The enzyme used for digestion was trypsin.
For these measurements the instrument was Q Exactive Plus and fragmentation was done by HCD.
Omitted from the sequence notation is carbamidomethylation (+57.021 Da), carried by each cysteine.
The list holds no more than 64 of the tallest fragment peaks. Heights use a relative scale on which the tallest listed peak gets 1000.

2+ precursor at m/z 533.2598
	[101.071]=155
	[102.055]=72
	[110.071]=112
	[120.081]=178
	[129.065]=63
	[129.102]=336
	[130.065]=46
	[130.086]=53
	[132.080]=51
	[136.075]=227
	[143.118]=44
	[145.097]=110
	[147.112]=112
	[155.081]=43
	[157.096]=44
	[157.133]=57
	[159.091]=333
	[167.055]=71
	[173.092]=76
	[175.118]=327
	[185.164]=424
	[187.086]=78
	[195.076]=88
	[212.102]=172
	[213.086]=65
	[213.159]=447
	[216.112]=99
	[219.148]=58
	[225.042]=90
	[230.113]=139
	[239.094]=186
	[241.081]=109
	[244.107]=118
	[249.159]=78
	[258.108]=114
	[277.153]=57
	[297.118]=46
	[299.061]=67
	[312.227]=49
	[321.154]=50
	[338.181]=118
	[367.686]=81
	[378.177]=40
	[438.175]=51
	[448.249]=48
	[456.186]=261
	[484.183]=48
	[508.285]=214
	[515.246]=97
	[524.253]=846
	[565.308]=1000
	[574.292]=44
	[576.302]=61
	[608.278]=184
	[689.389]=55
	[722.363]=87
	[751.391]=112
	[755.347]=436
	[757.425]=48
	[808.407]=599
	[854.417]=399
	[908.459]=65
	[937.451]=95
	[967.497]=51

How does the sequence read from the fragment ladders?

The neutral mass of the precursor (m/z 533.2598, 2+) is 1064.505 Da.

y-ion ladder, read starting at the C-terminus, from H2O plus a proton (19.018):
y1 175.118: +156.100 = R
y2 338.181: +163.063 = Y
y4 508.285: +170.104 = possibly A + V, or G + L/I
y5 565.308: +57.023 = G
y6 751.391: +186.083 = W
y7 808.407: +57.016 = G
y8 937.451: +129.044 = E
The last y ion falls 128.06 short of MH+, which corresponds to Q

Result: QEGWG(170.104 Da)YR, incomplete where a mass is shown.

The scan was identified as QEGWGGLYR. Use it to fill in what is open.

GL accounts for the 170.104 gap (calc. 170.106).
Peptide mass: 1064.504 Da (calculated).

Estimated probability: 99%
Annotation: {"a1": 101.07, "imm(E)": 102.06, "imm(Y)": 136.08, "imm(W)": 159.09, "y1": 175.12, "int(GW-CO)": 216.11, "a2": 230.11, "b2-NH3": 241.08, "int(GW)": 244.11, "int(LY-CO)": 249.16, "b2": 258.11, "int(LY)": 277.15, "b3-H2O": 297.12, "y2-NH3": 321.15, "y2": 338.18, "y6-NH3^2+": 367.69, "b4-NH3": 484.18, "y4": 508.29, "prec-H2O^2+": 524.25, "y5": 565.31, "y6": 751.39, "y7": 808.41, "y8": 937.45}
Probable co-eluting peptide: VLVFCTTAR (2+), giving b2 213.16, b3 312.23, y4 448.25, y5 608.28, y6 755.35, y7 854.42, y8 967.50